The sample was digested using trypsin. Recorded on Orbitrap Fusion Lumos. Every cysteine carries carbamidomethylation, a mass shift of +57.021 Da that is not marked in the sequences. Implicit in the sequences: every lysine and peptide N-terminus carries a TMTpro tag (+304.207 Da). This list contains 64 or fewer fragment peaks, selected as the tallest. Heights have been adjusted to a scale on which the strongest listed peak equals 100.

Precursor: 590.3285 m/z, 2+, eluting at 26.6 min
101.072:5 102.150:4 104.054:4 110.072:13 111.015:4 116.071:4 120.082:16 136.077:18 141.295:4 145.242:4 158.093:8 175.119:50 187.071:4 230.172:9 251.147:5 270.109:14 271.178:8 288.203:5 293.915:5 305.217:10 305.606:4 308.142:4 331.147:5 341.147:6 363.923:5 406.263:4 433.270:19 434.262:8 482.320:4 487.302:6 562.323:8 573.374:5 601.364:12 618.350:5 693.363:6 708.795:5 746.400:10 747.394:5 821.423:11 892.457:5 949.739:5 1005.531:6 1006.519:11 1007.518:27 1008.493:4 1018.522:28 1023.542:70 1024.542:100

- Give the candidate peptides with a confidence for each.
  EQMAGALR, probability 99%

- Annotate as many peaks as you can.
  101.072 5 immonium Q
102.150 4 n/a
104.054 4 immonium M
110.072 13 n/a
111.015 4 n/a
116.071 4 n/a
120.082 16 n/a
136.077 18 n/a
141.295 4 n/a
145.242 4 n/a
158.093 8 y1-NH3
175.119 50 y1
187.071 4 n/a
230.172 9 n/a
251.147 5 n/a
270.109 14 n/a
271.178 8 y2-NH3
288.203 5 y2
293.915 5 n/a
305.217 10 tag ion
305.606 4 n/a
308.142 4 n/a
331.147 5 internal-QMA
341.147 6 n/a
363.923 5 n/a
406.263 4 a1
433.270 19 n/a
434.262 8 b1
482.320 4 n/a
487.302 6 y5
562.323 8 b2
573.374 5 n/a
601.364 12 n/a
618.350 5 y6
693.363 6 b3
708.795 5 n/a
746.400 10 y7
747.394 5 n/a
821.423 11 b5
892.457 5 b6
949.739 5 n/a
1005.531 6 b7
1006.519 11 n/a
1007.518 27 n/a
1008.493 4 n/a
1018.522 28 n/a
1023.542 70 n/a
1024.542 100 n/a

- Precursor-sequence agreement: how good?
  The error is +1.9 ppm, given a calculated m/z of 590.3274.

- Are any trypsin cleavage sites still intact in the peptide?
  None were missed.

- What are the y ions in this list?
  y1, y2, y5, y6 and y7.

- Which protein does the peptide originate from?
  KN motif and ankyrin repeat domain-containing protein 2 (Kank2, Q8BX02), residues 192 to 199.